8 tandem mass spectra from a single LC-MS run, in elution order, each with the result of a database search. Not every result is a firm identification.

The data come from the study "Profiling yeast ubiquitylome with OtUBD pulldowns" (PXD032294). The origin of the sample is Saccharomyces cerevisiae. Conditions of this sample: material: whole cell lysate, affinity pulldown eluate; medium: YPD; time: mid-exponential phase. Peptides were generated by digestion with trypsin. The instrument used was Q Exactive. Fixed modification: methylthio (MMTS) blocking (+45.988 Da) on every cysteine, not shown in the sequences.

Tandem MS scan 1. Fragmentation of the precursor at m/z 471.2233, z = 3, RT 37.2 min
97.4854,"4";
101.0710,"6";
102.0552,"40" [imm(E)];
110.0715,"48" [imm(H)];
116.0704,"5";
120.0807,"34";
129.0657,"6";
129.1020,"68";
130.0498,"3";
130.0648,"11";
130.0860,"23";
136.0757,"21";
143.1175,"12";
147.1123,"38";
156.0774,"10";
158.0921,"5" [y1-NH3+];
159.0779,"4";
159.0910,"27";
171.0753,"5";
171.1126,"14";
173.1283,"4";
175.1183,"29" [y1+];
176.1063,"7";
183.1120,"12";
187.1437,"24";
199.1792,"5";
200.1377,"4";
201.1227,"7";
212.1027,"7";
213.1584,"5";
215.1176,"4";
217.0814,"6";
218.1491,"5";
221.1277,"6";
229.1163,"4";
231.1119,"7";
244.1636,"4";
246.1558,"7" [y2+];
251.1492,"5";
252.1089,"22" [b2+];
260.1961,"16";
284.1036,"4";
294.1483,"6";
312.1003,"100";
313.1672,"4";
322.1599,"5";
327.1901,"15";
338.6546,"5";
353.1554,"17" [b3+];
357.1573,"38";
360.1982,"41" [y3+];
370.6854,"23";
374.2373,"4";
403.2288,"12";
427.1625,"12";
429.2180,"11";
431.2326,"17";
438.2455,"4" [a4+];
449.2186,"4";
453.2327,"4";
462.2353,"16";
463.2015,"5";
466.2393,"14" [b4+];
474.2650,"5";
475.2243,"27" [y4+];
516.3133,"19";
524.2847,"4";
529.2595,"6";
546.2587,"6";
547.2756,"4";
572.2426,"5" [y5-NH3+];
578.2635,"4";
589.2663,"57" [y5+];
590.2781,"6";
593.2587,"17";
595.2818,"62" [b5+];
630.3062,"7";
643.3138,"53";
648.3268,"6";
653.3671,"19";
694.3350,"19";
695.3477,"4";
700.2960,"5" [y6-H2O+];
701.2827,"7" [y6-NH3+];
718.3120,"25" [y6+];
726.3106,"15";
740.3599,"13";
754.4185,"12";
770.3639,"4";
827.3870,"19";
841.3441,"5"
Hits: {"HNTLEVENN(deam)NAR": "98%"}
Modified residues: deamidation on N9
Molecular formula: C56H90N20O23
Precursor mass error: -0.5 ppm
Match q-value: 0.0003
Source protein: Alpha-factor-transporting ATPase (STE6, P12866)
Position in protein: 1023-1034

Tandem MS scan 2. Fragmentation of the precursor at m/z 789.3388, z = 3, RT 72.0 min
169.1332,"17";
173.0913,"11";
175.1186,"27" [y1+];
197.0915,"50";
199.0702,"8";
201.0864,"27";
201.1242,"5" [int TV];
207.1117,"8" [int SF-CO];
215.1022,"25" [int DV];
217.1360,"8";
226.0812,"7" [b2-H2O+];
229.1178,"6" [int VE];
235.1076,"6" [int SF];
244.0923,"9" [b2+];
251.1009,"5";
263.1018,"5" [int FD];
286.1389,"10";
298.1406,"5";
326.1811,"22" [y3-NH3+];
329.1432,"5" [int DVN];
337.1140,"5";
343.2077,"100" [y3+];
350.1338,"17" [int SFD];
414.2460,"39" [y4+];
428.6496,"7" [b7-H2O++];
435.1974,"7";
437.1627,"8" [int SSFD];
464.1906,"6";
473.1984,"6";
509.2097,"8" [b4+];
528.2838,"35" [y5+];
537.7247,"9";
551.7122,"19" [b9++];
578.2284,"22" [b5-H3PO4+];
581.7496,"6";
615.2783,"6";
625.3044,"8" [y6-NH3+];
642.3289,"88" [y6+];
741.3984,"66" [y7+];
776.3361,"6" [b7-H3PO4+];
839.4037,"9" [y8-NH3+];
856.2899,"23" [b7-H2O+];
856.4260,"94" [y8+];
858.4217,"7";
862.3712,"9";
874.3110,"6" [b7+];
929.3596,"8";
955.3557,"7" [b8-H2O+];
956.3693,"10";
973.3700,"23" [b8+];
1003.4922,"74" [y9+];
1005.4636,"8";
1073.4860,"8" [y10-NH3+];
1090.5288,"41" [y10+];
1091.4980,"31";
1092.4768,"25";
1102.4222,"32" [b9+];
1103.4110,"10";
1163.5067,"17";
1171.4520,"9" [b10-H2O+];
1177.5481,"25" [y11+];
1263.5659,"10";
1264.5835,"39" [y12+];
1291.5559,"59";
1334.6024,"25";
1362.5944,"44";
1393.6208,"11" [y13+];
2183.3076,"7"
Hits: {"NEQHS(ph)PTVESSSFDVNNAPAR": "99%"}
Modified residues: phosphorylation on S5
Molecular formula: C94H145N30O40P
Precursor mass error: -1.1 ppm
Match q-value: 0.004
Source protein: Protein RCR2 (RCR2, Q03446)
Position in protein: 185-205

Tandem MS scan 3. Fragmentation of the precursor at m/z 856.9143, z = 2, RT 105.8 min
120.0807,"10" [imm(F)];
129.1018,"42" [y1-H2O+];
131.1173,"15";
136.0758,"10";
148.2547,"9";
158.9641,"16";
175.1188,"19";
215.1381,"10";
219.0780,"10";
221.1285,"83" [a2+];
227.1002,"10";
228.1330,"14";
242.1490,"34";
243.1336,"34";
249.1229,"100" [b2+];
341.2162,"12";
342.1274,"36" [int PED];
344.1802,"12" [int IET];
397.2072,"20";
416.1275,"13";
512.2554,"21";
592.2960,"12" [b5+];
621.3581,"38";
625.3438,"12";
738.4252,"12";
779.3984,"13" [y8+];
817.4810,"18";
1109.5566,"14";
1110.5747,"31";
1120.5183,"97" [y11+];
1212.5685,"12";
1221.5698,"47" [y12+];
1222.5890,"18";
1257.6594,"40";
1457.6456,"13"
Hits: {"TFIETPEDNGGGFISK isolated at M+1": "90%"}
Modified residues: none
Molecular formula: C76H114N18O27
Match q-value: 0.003
Source protein: Protein FMP27, mitochondrial (FMP27, Q06179)
Position in protein: 97-112

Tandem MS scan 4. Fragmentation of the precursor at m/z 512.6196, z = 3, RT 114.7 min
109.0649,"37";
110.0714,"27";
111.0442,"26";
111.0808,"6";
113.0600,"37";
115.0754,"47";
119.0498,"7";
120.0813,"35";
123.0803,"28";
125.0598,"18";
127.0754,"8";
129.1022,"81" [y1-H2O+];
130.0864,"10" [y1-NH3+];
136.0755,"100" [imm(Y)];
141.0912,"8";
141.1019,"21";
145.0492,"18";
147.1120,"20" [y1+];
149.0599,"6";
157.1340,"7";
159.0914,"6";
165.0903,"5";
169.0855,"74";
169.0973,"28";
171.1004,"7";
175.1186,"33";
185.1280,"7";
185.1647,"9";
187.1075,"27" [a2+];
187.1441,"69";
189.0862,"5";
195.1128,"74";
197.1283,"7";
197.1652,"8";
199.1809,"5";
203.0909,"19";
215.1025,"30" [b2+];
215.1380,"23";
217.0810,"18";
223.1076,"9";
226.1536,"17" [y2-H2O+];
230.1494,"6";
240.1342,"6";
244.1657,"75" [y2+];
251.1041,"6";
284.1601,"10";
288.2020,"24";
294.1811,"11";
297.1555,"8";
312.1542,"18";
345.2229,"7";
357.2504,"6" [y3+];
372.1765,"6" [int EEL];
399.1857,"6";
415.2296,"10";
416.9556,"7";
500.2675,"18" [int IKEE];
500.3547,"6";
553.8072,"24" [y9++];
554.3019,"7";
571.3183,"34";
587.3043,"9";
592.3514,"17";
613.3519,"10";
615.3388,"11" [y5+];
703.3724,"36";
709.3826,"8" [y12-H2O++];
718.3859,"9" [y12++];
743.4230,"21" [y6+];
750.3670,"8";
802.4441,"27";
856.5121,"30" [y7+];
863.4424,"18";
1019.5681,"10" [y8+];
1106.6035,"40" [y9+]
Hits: {"VDTISYIKEELPK isolated at M+1": "99%"}
Modified residues: none
Molecular formula: C70H115N15O23
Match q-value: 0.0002
Source protein: Uncharacterized protein RSN1 (RSN1, Q03516)
Position in protein: 302-314

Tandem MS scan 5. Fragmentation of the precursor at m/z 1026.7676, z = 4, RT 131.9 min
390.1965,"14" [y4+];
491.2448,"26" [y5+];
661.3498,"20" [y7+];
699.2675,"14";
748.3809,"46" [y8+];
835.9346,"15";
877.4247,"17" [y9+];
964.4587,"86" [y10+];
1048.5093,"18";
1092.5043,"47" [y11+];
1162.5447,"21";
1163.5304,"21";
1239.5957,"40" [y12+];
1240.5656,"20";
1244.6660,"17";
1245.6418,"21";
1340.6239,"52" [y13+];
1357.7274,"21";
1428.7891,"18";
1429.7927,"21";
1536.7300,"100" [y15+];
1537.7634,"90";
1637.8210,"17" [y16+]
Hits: {"VAPAENNIALHFHNLPTPVSNTQTPVTFQSESGLTGGEK isolated at M+1": "75%"}

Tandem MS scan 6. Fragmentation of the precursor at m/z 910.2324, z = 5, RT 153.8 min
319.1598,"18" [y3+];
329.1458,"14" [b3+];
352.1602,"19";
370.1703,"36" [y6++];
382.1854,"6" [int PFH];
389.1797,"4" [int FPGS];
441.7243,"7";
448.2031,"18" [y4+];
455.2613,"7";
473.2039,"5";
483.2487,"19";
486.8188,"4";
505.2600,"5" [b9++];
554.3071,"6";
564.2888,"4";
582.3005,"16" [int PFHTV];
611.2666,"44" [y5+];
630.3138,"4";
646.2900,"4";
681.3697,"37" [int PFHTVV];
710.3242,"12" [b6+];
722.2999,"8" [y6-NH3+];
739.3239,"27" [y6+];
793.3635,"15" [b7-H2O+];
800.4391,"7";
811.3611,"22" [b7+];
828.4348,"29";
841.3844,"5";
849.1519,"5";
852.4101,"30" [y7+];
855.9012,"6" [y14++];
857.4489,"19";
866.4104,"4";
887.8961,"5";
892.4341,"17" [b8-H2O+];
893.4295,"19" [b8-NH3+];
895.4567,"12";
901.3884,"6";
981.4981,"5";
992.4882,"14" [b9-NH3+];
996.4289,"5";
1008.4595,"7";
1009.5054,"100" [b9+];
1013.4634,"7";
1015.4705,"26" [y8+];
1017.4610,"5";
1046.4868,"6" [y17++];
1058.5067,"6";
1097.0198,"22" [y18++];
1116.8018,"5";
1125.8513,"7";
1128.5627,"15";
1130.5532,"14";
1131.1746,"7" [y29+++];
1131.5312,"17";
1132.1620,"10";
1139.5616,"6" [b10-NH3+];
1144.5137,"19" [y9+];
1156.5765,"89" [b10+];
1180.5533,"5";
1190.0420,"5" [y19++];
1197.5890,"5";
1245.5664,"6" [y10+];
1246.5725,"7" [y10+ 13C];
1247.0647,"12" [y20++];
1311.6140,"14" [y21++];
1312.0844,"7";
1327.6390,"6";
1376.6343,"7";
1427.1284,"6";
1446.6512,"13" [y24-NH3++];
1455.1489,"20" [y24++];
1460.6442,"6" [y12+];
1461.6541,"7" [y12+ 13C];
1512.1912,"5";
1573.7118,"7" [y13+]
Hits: {"DNVPFHTVVFPGSQLGTEENWTMLHHLNTTEYLQYEN(deam)GK": "95%"}
Modified residues: deamidation on N37
Molecular formula: C204H296N52O65S
Precursor mass error: +1.8 ppm
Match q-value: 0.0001
Source protein: Methionine--tRNA ligase, cytoplasmic (MES1, P00958)
Position in protein: 487-525

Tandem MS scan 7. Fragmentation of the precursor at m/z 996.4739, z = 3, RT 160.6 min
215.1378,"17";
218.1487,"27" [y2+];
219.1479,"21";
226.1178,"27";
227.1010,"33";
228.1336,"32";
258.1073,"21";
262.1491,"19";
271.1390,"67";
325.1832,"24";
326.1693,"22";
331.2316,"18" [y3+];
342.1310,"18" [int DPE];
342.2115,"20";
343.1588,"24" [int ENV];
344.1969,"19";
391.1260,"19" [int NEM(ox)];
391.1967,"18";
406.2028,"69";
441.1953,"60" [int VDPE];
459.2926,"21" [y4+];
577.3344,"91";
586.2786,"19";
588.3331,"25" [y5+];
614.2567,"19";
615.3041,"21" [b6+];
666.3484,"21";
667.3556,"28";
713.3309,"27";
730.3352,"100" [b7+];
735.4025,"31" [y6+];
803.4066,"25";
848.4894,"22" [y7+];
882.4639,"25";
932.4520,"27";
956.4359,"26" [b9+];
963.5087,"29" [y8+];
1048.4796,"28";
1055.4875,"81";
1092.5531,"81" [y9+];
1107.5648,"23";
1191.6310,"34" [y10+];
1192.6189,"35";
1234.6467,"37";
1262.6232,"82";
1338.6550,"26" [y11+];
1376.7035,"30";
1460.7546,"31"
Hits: {"SKGENVDPEIATYNEM(ox)VEDLFEQLAK isolated at M+2": "98%"}
Modified residues: oxidation on M16
Molecular formula: C129H201N31O48S
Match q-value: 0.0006
Source protein: Hsp90 co-chaperone Cdc37 (CDC37, P06101)
Position in protein: 98-123

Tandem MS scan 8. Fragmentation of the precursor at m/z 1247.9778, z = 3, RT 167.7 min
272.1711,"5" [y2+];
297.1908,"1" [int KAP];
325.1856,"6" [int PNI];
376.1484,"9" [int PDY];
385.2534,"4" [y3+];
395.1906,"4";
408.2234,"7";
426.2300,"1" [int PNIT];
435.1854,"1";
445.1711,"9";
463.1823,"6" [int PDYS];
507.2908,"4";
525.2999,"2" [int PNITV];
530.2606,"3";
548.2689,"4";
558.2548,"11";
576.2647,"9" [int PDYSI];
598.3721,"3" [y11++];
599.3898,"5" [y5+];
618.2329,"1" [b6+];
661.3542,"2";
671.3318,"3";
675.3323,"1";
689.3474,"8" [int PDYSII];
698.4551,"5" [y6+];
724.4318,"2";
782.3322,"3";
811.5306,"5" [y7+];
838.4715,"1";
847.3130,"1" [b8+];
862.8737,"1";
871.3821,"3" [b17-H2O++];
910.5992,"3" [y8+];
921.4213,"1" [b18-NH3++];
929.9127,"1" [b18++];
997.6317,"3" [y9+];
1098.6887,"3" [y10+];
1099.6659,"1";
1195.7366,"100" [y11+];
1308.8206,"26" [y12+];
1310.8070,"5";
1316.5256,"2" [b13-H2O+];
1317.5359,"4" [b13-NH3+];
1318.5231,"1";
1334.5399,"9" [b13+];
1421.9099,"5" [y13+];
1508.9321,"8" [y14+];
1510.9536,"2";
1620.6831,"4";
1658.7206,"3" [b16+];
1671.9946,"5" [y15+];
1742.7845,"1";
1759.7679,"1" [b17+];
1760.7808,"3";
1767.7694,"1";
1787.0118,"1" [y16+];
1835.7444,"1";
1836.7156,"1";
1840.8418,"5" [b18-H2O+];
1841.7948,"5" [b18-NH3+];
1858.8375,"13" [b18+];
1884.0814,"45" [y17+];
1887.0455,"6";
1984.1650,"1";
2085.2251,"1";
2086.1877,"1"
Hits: {"VDSNSDNN(deam)SSNKAPNITVPDYSIIPTSVLVTLLPR": "45%", "VDSNSDN(deam)NSSNKAPNITVPDYSIIPTSVLVTLLPR": "35%", "VDSNSDNNSSN(deam)KAPNITVPDYSIIPTSVLVTLLPR": "10%"}
Source protein: Transcriptional activator of sulfur metabolism MET4 (MET4, P32389)
Position in protein: 330-364